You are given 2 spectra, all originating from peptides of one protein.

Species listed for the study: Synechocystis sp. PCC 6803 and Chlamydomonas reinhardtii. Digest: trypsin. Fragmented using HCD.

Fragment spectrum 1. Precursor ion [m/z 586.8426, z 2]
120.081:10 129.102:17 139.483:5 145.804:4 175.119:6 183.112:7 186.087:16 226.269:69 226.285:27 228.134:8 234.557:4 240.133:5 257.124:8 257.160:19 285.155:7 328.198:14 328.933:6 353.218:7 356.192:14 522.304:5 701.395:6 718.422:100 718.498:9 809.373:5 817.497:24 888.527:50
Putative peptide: GAGVAVPVFSLR
Assignment confidence: secure
Fragment annotation:
| m/z | ion |
|---|---|
| 718.422 | y6 |
| 888.527 | y8 |
| 817.497 | y7 |
| 257.160 | a4 |
| 186.087 | b3 |
| 328.198 | a5 |
| 356.192 | b5 |
| 120.081 | Imm-F |
| 228.134 | AGV internal |
| 285.155 | b4 |
| 175.119 | y1 |
| 701.395 | y6-NH3 |
| 522.304 | y4 |

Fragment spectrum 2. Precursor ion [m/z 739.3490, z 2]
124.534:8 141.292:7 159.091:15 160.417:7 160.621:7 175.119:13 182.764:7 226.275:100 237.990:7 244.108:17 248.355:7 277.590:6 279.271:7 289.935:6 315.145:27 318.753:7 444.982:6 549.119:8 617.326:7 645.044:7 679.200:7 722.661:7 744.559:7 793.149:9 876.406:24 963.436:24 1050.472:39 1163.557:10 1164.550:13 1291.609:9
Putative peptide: WGALSSGSDEVVDR
Assignment confidence: secure
Fragment annotation:
| m/z | ion |
|---|---|
| 1050.472 | y10 |
| 315.145 | b3 |
| 963.436 | y9 |
| 876.406 | y8 |
| 244.108 | b2 |
| 159.091 | Imm-W |
| 175.119 | y1 |
| 1163.557 | y11 |
| 1291.609 | y13 |
| 617.326 | y5 |

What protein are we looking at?
4-alpha-glucanotransferase (CHLRE_02g095126v5, A0A2K3E1T5, Chlamydomonas reinhardtii).

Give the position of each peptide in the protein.
GAGVAVPVFSLR (275-286), WGALSSGSDEVVDR (442-455).

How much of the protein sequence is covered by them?
Coverage: 26 of 1066 residues, 2%.